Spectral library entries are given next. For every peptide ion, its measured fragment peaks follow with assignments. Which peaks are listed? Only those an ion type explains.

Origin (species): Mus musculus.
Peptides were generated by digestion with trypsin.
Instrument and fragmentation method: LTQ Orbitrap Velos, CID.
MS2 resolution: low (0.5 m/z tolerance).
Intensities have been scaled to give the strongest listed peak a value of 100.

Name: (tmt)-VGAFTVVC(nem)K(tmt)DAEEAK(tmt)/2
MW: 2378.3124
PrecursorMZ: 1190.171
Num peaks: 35
376.3 7 y1
447.3 15 y2
457.3 8 b3
576.5 15 y3 or a4
604.5 6 b4
705.4 24 y4 or b5
776.5 80 y5
777.4 15 y5 M+1
802.5 18 b10^2
804.5 19 b6
805.5 9 b6 M+1
838.1 9 y10^2 or b11^2
888.4 6 y11^2
891.4 13 y6
902.5 12 b12^2
903.5 14 b7
953.1 6 y12-H2O^2
961.9 9 y12^2
967.0 22 b13^2
1002.6 7 b14^2
1026.1 36 y14^2
1131.6 8 b8
1132.6 6 b8 M+1
1181.1 25 precursor-H2O^2
1248.6 9 y7
1476.8 38 y8
1477.7 10 y8 M+1
1488.8 12 b9
1575.8 49 y9
1576.8 6 y9 M+1
1603.8 100 b10
1604.9 21 b10 M+1
1674.9 22 y10 or b11
1776.0 14 y11
1932.9 25 b13
Confidence: 0.99

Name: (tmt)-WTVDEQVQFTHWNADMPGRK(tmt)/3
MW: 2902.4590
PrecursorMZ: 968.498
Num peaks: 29
376.4 15 y1
409.5 55 y5^2
416.2 18 b1
616.3 20 b3
652.4 14 y9^2
686.6 29 y4
721.1 17 y10^2
731.4 55 b4
792.1 22 b11-H2O^2
801.3 13 b11^2
817.5 56 y5
818.5 24 y5 M+1
845.0 13 y12^2
893.9 13 b12^2
932.5 16 y6
951.4 23 b13^2
988.6 27 b6
1022.5 13 y15^2
1044.3 96 b15^2
1087.3 100 y16^2
1100.6 14 y8-NH3 or b16-H2O^2
1117.5 31 y8
1118.5 16 y8 M+1
1144.8 30 y17^2
1194.5 16 y18^2
1265.1 30 b19^2
1303.6 25 y9
1304.6 18 y9 M+1
1463.7 14 b10
Confidence: 0.99

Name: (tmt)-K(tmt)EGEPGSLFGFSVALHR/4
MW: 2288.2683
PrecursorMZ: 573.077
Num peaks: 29
312.2 12 y2
341.8 11 y6^2
358.9 6 b2^2
415.3 12 y7^2
425.2 24 y3
426.3 6 y3 M+1
444.0 18 y8^2
451.9 21 b4^2
496.3 59 y4
497.3 20 y4 M+1
517.5 20 y9^2
529.1 13 b6^2
595.3 30 y5
596.4 12 y5 M+1
620.0 30 b8-H2O^2
628.8 100 b8^2
682.4 49 y6
683.3 16 y6 M+1
702.7 80 b9^2
730.9 93 b10^2
804.6 47 b11^2
829.4 10 y7
830.5 6 y7 M+1
848.1 30 b12^2
886.4 27 y8
887.4 13 y8 M+1
897.7 6 b13^2
933.1 10 b14^2
989.7 16 b15^2
Confidence: 0.99